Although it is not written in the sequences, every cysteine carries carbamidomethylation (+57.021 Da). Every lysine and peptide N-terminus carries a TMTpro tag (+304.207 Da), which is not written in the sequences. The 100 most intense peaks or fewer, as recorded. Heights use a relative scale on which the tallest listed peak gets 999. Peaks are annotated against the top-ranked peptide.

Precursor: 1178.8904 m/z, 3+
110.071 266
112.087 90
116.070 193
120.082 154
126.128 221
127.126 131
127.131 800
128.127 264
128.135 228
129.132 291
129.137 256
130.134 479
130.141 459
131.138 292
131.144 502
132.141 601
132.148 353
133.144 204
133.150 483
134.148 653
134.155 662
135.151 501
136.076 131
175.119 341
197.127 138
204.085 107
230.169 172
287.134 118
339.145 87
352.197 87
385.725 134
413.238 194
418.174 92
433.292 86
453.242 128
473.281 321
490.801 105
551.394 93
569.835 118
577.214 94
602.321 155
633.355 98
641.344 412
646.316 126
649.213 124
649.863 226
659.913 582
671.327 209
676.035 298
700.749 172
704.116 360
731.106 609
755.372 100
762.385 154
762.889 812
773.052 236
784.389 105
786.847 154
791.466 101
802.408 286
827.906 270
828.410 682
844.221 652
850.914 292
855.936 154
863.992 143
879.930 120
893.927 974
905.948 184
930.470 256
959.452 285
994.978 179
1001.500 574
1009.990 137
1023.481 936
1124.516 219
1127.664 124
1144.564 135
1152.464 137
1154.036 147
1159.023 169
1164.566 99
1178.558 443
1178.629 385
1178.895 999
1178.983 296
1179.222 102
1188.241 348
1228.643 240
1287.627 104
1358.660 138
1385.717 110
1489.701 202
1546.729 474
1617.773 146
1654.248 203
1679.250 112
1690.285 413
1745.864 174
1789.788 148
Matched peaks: y1+ at 175.119 | y4+ at 473.281 | y5+ at 602.321 | y7+ at 802.408 | y8+ at 930.470 | y9+ at 1001.500 | y12+ at 1287.627 | y13+ at 1358.660 | y14+ at 1489.701 | y15+ at 1546.729 | y16+ at 1617.773 | b2++ at 433.292 | b3++ at 490.801 | b6++ at 641.344 | b8++ at 762.889 | b9++ at 828.410 | b10++ at 893.927 | b11++ at 959.452 | b12++ at 994.978 | b13++ at 1023.481 | b15++ at 1124.516 | y7-H2O+ at 784.389 | y13-NH3++ at 671.327 | b16-H2O++ at 1159.023 | p+++ at 1178.895 | internal ASQ at 287.134 | internal MASQ at 418.174 | imm(R-NH3) at 112.087 | reporter ion at 126.128 | reporter ion at 127.126 | reporter ion at 127.131 | reporter ion at 128.127 | reporter ion at 128.135 | reporter ion at 129.132 | reporter ion at 129.137 | reporter ion at 130.134 | reporter ion at 130.141 | reporter ion at 131.138 | reporter ion at 131.144 | reporter ion at 132.141 | reporter ion at 132.148 | reporter ion at 133.144 | reporter ion at 133.150 | reporter ion at 134.148 | reporter ion at 134.155 | reporter ion at 135.151 | p+++ M+1 at 1179.222
First choice: KQDDADQDMMMAGMASQAAQEAEINAR (confidence 99%)
Mods: only the fixed ones; Chemical formula: C130[13C]14H238N38[15N]4O52S4; Precursor mass error: -0.3 ppm; Share of listed intensity explained: 61%; Backbone bonds with an ion: 17 of 26; Organism: Homo sapiens; Order not fixed by the main ion series: K1-Q2, D4-D6, Q7-D8, S16-A18, E21-A22, I24-A26

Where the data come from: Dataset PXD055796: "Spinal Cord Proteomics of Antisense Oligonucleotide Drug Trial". The origin of the sample is Homo sapiens. Sample details: run type: fraction series; material: spinal cord tissue; extract: high-pH reversed-phase peptide fraction; fraction: 55. The peptides result from digestion with trypsin. Fragmentation by HCD; spectra measured on Orbitrap Astral.